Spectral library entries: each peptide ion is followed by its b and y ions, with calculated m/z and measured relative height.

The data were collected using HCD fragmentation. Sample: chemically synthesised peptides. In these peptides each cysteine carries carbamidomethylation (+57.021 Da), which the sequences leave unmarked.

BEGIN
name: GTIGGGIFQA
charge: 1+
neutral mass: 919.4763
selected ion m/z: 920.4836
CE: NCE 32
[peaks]
159.076 / 8 b2
218.114 / 73 y2
272.160 / 14 b3
329.182 / 19 b4
365.182 / 100 y3
386.203 / 11 b5
443.225 / 78 b6
556.309 / 46 b7
592.309 / 8 y6
649.330 / 19 y7
703.377 / 27 b8
762.414 / 16 y8
831.436 / 16 b9
END

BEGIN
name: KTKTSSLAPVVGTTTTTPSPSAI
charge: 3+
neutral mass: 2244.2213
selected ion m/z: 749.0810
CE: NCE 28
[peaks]
132.102 / 53 y1
203.139 / 40 y2
290.171 / 7 y3
358.245 / 5 b3
387.224 / 100 y4
409.243 / 9 b8 2+
457.769 / 14 b9 2+
507.303 / 26 b10 2+
556.837 / 26 b11 2+
571.309 / 45 y6
585.348 / 5 b12 2+
635.872 / 12 b13 2+
672.356 / 5 y7
686.396 / 10 b14 2+
736.920 / 14 b15 2+
746.441 / 10 b7
787.443 / 21 b16 2+
817.478 / 38 b8
837.967 / 76 b17 2+
874.452 / 5 y9
886.494 / 5 b18 2+
930.010 / 67 b19 2+
1022.052 / 29 b21 2+
1057.571 / 26 b22 2+
1112.667 / 16 b11
END

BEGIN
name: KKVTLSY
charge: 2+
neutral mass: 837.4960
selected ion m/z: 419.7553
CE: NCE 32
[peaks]
182.081 / 100 y1
257.197 / 6 b2
269.113 / 37 y2
329.218 / 7 b6 2+
356.266 / 4 b3
457.313 / 5 b4
570.397 / 11 b5
657.429 / 7 b6
710.408 / 3 y6
END

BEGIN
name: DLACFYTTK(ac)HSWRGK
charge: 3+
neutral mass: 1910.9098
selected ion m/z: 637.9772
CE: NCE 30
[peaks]
147.113 / 1 y1
229.118 / 38 b2
300.155 / 9 b3
317.177 / 2 y5 2+
360.235 / 2 y3
385.706 / 1 y6 2+
460.186 / 2 b4
470.759 / 2 y7 2+
521.283 / 4 y8 2+
546.315 / 4 y4
571.807 / 15 y9 2+
633.347 / 11 y5
653.339 / 39 y10 2+
726.873 / 62 y11 2+
770.406 / 15 y6
806.888 / 69 y12 2+
842.407 / 100 y13 2+
940.511 / 6 y7
1041.559 / 6 y8
1142.607 / 7 y9
1305.670 / 4 y10
1452.738 / 2 y11
END

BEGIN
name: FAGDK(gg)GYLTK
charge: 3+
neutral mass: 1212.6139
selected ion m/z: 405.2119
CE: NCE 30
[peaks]
147.113 / 63 y1
219.113 / 49 b2
248.160 / 98 y2
276.134 / 6 b3
361.245 / 49 y3
391.161 / 8 b4
412.237 / 10 y6 2+
469.751 / 67 y7 2+
498.261 / 13 y8 2+
524.308 / 23 y4
533.780 / 8 y9 2+
581.329 / 100 y5
690.321 / 4 b6
823.467 / 5 y6
938.494 / 10 y7
END